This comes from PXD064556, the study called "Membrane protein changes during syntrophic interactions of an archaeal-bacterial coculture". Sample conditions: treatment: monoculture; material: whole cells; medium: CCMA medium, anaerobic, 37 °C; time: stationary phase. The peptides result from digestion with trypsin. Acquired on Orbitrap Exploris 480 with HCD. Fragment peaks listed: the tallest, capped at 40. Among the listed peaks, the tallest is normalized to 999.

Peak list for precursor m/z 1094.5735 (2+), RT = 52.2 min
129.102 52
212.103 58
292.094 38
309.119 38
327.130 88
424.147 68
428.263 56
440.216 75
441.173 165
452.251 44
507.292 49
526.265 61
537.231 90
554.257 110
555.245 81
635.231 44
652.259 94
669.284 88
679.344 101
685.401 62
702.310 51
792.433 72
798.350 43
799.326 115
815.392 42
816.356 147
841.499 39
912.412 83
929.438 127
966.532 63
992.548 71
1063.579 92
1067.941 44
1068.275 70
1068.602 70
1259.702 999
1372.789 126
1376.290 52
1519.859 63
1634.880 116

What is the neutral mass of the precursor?
2187.132 Da, found by subtracting 1.00728 from the m/z and multiplying the difference by 2.

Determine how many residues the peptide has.
Number of residues: 20.

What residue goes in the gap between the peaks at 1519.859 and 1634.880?
The gap is 115.021, which matches aspartate (D), residue mass 115.027.

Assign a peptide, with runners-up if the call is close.
NPDNIDFIPVASLLGDNVFK
Assignment confidence: confident, 99%

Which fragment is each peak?
y(4) at 507.292; y(6) at 679.344; y(7) at 792.433; y(9) at 992.548; y(10) at 1063.579; y(12) at 1259.702; y(13) at 1372.789; y(14) at 1519.859; y(15) at 1634.880; b(2) at 212.103; b(3) at 327.130; b(4) at 441.173; b(5) at 554.257; b(6) at 669.284; b(7) at 816.356; b(8) at 929.438; y(1)-H2O at 129.102; b(3)-H2O at 309.119; b(4)-NH3 at 424.147; b(5)-NH3 at 537.231; b(6)-NH3 at 652.259; b(7)-H2O at 798.350; b(7)-NH3 at 799.326; b(8)-NH3 at 912.412; a(5) at 526.265; internal PDNI at 440.216; internal PDNID at 555.245; internal PDNIDF at 702.310

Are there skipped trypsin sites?
Zero missed sites.

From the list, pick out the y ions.
y4, y6, y7, y9, y10, y12, y13, y14 and y15.

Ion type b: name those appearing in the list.
b2, b3, b4, b5, b6, b7 and b8.

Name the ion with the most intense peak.
m/z 1259.702: y(12), the last 12 residues (PVASLLGDNVFK), charge 1+.